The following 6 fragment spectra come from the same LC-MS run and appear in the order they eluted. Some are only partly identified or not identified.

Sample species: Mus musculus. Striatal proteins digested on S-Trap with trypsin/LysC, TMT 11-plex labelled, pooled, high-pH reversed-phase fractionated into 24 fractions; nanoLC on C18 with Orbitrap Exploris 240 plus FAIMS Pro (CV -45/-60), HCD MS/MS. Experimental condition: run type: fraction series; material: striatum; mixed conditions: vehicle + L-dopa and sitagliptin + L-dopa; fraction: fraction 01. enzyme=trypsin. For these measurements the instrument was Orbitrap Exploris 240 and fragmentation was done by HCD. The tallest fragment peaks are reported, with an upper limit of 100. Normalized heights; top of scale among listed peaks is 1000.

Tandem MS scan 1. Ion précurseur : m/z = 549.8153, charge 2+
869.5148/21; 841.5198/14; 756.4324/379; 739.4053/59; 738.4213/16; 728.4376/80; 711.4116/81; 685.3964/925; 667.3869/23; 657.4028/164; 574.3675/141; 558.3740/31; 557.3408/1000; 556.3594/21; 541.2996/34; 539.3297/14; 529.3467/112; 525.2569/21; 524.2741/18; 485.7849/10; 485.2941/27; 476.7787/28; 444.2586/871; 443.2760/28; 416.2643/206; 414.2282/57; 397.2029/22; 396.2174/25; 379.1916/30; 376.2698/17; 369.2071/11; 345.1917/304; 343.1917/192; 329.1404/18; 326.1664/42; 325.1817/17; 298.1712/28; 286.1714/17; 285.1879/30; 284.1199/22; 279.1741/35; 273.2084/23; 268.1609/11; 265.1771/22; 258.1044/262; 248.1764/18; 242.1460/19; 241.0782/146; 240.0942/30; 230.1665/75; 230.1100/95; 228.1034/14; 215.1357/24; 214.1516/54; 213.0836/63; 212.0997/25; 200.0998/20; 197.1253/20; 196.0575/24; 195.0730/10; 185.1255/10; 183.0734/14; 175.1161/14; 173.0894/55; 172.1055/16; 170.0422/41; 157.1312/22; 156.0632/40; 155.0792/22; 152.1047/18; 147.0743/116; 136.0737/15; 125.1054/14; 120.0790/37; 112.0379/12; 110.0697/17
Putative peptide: [TMT6plex]-DVIQALT[Dehydrated]Q (probable)
Modifications: a TMT 6/10/11-plex tag on the N-terminus and dehydration on T7
Peak annotations: {"y(1)": 147.0743, "int. AL-CO": 157.1312, "int. QA-CO": 172.1055, "int. AL": 185.1255, "int. LT[Dehydrated]": 197.1253, "int. QA": 200.0998, "y(2)-H2O": 212.0997, "y(2)-NH3": 213.0836, "int. IQ-CO": 214.1516, "y(2)": 230.1100, "whole tag": 230.1665, "int. IQ": 242.1460, "int. ALT[Dehydrated]": 268.1609, "y(3)-H2O": 325.1817, "y(3)-NH3": 326.1664, "y(3)": 343.1917, "b(1)": 345.1917, "y(4)-H2O": 396.2174, "y(4)-NH3": 397.2029, "y(4)": 414.2282, "a(2)": 416.2643, "b(2)": 444.2586, "y(5)-H2O": 524.2741, "y(5)-NH3": 525.2569, "a(3)": 529.3467, "b(3)-H2O": 539.3297, "precursor-NH3++": 541.2996, "b(3)": 557.3408, "a(4)": 657.4028, "b(4)-H2O": 667.3869, "b(4)": 685.3964, "a(5)": 728.4376, "b(5)-H2O": 738.4213, "b(5)-NH3": 739.4053, "b(5)": 756.4324, "a(6)": 841.5198, "b(6)": 869.5148}

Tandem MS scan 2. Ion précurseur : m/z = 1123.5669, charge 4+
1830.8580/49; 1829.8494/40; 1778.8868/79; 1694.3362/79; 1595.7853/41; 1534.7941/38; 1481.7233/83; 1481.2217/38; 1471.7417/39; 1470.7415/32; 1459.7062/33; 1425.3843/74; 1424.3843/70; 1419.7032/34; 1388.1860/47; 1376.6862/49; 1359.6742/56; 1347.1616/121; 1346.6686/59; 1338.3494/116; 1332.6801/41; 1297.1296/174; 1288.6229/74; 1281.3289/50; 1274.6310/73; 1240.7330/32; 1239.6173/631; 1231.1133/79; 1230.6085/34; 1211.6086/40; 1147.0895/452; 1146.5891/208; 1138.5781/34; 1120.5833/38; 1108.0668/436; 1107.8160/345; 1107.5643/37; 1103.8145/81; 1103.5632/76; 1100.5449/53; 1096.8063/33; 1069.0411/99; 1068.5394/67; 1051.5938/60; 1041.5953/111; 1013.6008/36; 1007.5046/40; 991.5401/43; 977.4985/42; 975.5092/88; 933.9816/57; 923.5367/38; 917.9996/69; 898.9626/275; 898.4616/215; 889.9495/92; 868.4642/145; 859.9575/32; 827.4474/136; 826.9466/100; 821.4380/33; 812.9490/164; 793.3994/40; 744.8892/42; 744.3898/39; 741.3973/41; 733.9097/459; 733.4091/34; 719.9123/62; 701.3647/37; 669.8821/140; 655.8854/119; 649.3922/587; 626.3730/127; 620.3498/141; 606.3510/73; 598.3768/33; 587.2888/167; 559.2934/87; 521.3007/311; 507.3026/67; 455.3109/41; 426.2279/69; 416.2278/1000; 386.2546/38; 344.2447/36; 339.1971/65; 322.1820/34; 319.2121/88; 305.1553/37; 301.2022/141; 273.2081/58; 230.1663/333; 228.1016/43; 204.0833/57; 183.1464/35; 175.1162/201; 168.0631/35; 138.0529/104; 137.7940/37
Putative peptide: [TMT6plex]-AN[Deamidated]GNPK[TMT6plex]PTVQWM[Oxidation]VN[Deamidated]GEPLQSAPPNPNREVAGDTIIFR (secure)
Modifications: a TMT 6/10/11-plex tag on the N-terminus, deamidation on N2, a TMT 6/10/11-plex tag on K6, oxidation on M12 and deamidation on N14
Peak annotations: {"y(1)": 175.1162, "whole tag": 230.1663, "a(1)": 273.2081, "b(1)": 301.2022, "y(2)-NH3": 305.1553, "y(2)": 322.1820, "int. PLQ": 339.1971, "b(2)": 416.2278, "y(11)+++": 426.2279, "int. PK[TMT6plex]": 455.3109, "b(6)++": 521.3007, "a(4)": 559.2934, "b(4)": 587.2888, "b(8)++": 620.3498, "int. GNPK[TMT6plex]": 626.3730, "y(5)": 649.3922, "b(9)++": 669.8821, "b(10)++": 733.9097, "y(13)++": 744.3898, "y(13)++ M+1": 744.8892, "y(7)": 821.4380, "b(11)++": 826.9466, "b(11)++ M+1": 827.4474, "y(16)-NH3++": 889.9495, "y(16)++": 898.4616, "y(16)++ M+1": 898.9626, "y(17)++": 933.9816, "y(18)++": 977.4985, "y(9)": 991.5401, "b(14)++": 1007.5046, "a(6)": 1013.6008, "b(6)": 1041.5953, "b(16)++": 1100.5449, "y(10)-NH3": 1103.5632, "precursor-CH4SO++++": 1107.5643, "y(10)": 1120.5833, "y(21)++": 1146.5891, "y(21)++ M+1": 1147.0895, "y(23)-H2O++": 1230.6085, "y(23)-NH3++": 1231.1133, "y(23)++": 1239.6173, "y(24)-NH3++": 1288.6229, "y(24)++": 1297.1296, "y(25)++": 1346.6686, "y(25)++ M+1": 1347.1616, "b(22)-H2O++": 1388.1860, "y(13)-NH3": 1470.7415, "y(13)-NH3 M+1": 1471.7417, "y(16)-NH3": 1778.8868}

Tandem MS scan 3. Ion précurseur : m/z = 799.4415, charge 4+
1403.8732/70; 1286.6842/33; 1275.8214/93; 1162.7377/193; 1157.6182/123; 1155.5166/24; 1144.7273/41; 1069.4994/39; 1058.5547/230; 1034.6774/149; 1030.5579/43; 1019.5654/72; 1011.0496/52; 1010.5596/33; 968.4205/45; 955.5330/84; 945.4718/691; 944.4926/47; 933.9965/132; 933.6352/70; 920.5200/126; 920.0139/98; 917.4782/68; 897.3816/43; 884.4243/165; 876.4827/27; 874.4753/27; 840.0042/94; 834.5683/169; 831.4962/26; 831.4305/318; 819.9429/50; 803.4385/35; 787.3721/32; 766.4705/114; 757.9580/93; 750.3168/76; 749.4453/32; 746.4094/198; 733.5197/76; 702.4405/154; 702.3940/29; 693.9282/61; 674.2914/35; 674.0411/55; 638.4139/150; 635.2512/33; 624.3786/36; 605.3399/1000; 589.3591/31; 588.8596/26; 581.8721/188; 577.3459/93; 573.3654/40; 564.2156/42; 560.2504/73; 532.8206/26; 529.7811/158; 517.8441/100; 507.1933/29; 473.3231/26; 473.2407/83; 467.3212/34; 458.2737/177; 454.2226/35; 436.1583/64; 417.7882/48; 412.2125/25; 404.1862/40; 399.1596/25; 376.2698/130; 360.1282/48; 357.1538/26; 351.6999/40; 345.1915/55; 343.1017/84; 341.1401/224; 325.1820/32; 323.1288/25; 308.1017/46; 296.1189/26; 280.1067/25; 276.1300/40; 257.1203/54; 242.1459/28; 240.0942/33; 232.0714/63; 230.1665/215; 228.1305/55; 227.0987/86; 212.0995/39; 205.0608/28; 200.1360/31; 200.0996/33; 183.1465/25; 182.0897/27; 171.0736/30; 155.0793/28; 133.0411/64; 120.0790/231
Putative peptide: [TMT6plex]-N[Deamidated]LFPENLVQAC[Carbamidomethyl]FQQIQTVTK[TMT6plex]K[TMT6plex] (secure)
Modifications: a TMT 6/10/11-plex tag on the N-terminus, deamidation on N1, carbamidomethylation on C11, a TMT 6/10/11-plex tag on K20 and a TMT 6/10/11-plex tag on K21
Peak annotations: {"Imm-F": 120.0790, "Imm-C(cam)": 133.0411, "int. QA": 200.0996, "int. NL-CO": 200.1360, "int. PE": 227.0987, "int. NL": 228.1305, "whole tag": 230.1665, "int. AC[Carbamidomethyl]": 232.0714, "int. QI": 242.1459, "int. QQ": 257.1203, "int. FQ": 276.1300, "int. C[Carbamidomethyl]F-CO": 280.1067, "int. C[Carbamidomethyl]F": 308.1017, "int. PEN-H2O": 323.1288, "int. PEN": 341.1401, "b(1)": 345.1915, "int. QAC[Carbamidomethyl]": 360.1282, "y(1)": 376.2698, "int. FQQ": 404.1862, "y(3)++": 417.7882, "int. C[Carbamidomethyl]FQ": 436.1583, "int. PENL": 454.2226, "b(2)": 458.2737, "y(4)++": 467.3212, "int. QAC[Carbamidomethyl]F": 507.1933, "y(5)++": 517.8441, "int. C[Carbamidomethyl]FQQ": 564.2156, "a(3)": 577.3459, "y(6)++": 581.8721, "b(3)": 605.3399, "y(7)++": 638.4139, "y(8)-NH3++": 693.9282, "b(4)": 702.3940, "y(8)++": 702.4405, "y(2)": 733.5197, "y(9)-NH3++": 757.9580, "y(9)++": 766.4705, "a(5)": 803.4385, "b(5)": 831.4305, "y(10)-NH3++": 831.4962, "y(3)": 834.5683, "y(10)++": 840.0042, "a(6)": 917.4782, "y(11)++": 920.0139, "y(11)++ M+1": 920.5200, "y(4)": 933.6352, "b(6)": 945.4718, "y(12)++": 955.5330, "y(13)-H2O++": 1010.5596, "y(13)-NH3++": 1011.0496, "y(13)++": 1019.5654, "a(7)": 1030.5579, "y(5)": 1034.6774, "b(7)": 1058.5547, "y(6)-H2O": 1144.7273, "b(8)": 1157.6182, "y(6)": 1162.7377, "y(7)": 1275.8214, "y(8)": 1403.8732}

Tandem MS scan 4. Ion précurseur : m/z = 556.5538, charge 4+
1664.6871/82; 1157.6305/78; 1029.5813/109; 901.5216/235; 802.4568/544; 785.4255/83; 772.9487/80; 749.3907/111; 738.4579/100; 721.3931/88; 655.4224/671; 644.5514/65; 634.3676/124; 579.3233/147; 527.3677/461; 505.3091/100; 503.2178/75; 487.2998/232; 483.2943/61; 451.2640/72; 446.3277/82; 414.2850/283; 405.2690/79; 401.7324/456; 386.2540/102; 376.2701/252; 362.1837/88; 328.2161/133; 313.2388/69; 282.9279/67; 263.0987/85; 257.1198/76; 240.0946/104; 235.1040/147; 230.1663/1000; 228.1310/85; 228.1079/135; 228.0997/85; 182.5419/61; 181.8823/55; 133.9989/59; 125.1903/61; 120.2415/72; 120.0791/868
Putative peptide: [TMT6plex]-ALLQM[Oxidation]VQQFAVDFE[Dehydrated]K[TMT6plex] (favoured); else [TMT6plex]-ALLQM[Oxidation]VQQFAVD[Dehydrated]FEK[TMT6plex] (outside chance)
Too few site-determining ions to place the modification firmly.
Peak annotations (best match): {"Imm-F": 120.0791, "int. VQ": 228.1310, "whole tag": 230.1663, "int. DF-CO": 235.1040, "int. QQ": 257.1198, "int. DF": 263.0987, "y(1)": 376.2701, "b(2)": 414.2850, "y(2)": 487.2998, "int. QM[Oxidation]VQ": 503.2178, "b(3)": 527.3677, "y(3)": 634.3676, "b(4)": 655.4224, "b(5)-CH4SO": 738.4579, "y(4)": 749.3907, "b(5)-NH3": 785.4255, "b(5)": 802.4568, "b(6)": 901.5216, "b(7)": 1029.5813, "b(8)": 1157.6305}

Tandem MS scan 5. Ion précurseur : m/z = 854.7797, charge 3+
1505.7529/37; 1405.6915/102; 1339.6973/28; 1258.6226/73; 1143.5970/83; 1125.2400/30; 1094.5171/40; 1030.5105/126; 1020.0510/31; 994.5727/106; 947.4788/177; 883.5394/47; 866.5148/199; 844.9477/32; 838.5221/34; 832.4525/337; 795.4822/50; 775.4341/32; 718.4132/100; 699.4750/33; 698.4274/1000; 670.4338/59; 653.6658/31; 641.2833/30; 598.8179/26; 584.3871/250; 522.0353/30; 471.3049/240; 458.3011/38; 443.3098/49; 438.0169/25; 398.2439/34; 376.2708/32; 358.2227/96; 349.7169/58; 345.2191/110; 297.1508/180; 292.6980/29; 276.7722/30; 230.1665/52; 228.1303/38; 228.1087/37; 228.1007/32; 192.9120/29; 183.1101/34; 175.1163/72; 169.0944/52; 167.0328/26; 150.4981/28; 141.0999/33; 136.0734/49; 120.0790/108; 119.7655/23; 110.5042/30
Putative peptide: [TMT6plex]-QLLNPAQVFDLM[Oxidation]N[Deamidated]GGPYLGLR (probable)
Modifications: a TMT 6/10/11-plex tag on the N-terminus, oxidation on M12 and deamidation on N13
Peak annotations: {"Imm-F": 120.0790, "Imm-Y": 136.0734, "int. PA-CO": 141.0999, "int. PA": 169.0944, "y(1)": 175.1163, "int. LN": 228.1303, "whole tag": 230.1665, "int. PAQ": 297.1508, "y(3)": 345.2191, "b(1)": 358.2227, "a(2)": 443.3098, "y(4)": 458.3011, "b(2)": 471.3049, "b(3)": 584.3871, "a(4)": 670.4338, "b(4)": 698.4274, "y(6)": 718.4132, "y(7)": 775.4341, "b(5)": 795.4822, "y(8)": 832.4525, "a(6)": 838.5221, "b(6)": 866.5148, "y(9)": 947.4788, "b(7)": 994.5727, "y(10)-CH4SO": 1030.5105, "y(10)": 1094.5171, "y(11)-CH4SO": 1143.5970, "y(12)-CH4SO": 1258.6226, "y(13)-CH4SO": 1405.6915}

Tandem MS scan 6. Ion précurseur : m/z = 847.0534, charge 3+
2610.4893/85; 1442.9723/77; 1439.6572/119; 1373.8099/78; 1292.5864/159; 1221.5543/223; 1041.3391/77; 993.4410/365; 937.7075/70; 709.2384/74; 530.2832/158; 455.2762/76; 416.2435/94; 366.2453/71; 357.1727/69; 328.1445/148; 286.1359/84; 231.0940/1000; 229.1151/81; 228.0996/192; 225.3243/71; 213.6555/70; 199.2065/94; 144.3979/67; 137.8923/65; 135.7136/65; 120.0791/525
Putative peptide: [TMT6plex]-WNSNDFIDAFASPTEVEGVPD (probable)
Modifications: a TMT 6/10/11-plex tag on the N-terminus
Peak annotations: {"Imm-F": 120.0791, "int. ID": 229.1151, "y(2)": 231.0940, "int. SPT": 286.1359, "int. PTE": 328.1445, "int. ASPT": 357.1727, "b(1)": 416.2435, "b(2)": 530.2832, "b(6)": 993.4410, "b(8)": 1221.5543, "b(9)": 1292.5864, "b(10)": 1439.6572}